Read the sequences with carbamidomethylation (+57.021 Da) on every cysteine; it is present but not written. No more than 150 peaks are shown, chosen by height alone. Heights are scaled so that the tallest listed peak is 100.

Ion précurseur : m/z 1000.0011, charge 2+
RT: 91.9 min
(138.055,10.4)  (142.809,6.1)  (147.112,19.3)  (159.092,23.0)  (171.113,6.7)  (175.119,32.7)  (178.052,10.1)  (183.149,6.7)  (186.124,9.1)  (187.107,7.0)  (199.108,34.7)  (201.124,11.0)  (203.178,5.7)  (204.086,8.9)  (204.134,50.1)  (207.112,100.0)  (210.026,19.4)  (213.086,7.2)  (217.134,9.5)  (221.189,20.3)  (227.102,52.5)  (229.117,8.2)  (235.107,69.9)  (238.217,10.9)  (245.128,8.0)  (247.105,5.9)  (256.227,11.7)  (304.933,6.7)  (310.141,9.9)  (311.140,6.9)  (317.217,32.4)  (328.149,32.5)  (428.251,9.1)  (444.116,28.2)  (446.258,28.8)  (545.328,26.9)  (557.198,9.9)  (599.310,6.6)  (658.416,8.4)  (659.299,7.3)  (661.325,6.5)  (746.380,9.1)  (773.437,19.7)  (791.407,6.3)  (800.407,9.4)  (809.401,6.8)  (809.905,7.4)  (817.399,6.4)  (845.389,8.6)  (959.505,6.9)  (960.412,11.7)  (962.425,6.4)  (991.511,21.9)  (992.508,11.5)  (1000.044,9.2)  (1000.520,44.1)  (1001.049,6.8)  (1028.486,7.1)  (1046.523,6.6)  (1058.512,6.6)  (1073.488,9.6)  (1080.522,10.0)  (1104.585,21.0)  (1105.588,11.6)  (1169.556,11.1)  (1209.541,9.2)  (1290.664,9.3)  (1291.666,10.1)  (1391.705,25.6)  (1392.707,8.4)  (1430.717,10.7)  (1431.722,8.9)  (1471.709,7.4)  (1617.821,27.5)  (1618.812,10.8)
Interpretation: SFFPETWLW(diox)DIVELGK [probable, 90%]
Precursor error: +5.1 ppm | Explained intensity: 64% | Cleavages seen: 13 of 15 | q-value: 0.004 | Measured neutral mass: 1997.988 Da | Residues whose order the peaks leave open: S1-F2, P4-E5
Annotated peaks:
- 147.112: y_1
- 159.092: Imm-W
- 171.113: internal LG
- 186.124: y_2-H2O
- 187.107: y_2-NH3
- 199.108: internal PE-CO
- 201.124: internal DI-CO
- 204.134: y_2
- 207.112: a_2
- 217.134: internal FP-CO
- 227.102: internal PE
- 229.117: internal DI
- 235.107: b_2
- 245.128: internal FP
- 310.141: internal PET-H2O
- 317.217: y_3
- 328.149: internal PET
- 428.251: y_4-H2O
- 446.258: y_4
- 545.328: y_5
- 658.416: y_6
- 773.437: y_7
- 800.407: y_13-H2O++
- 809.401: y_13++
- 809.905: y_13++ iso1
- 991.511: y_8
- 992.508: y_8 iso1
- 1104.585: y_9
- 1105.588: y_9 iso1
- 1290.664: y_10
- 1291.666: y_10 iso1
- 1391.705: y_11
- 1392.707: y_11 iso1
- 1617.821: y_13
- 1618.812: y_13 iso1

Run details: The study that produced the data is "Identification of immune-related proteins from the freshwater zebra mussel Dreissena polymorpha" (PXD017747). The specimen is from Dreissena polymorpha. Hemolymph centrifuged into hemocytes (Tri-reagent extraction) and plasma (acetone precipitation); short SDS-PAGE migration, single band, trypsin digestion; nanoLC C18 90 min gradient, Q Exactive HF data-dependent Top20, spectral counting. The enzyme used for digestion was trypsin. Note that the instrument was Q Exactive HF.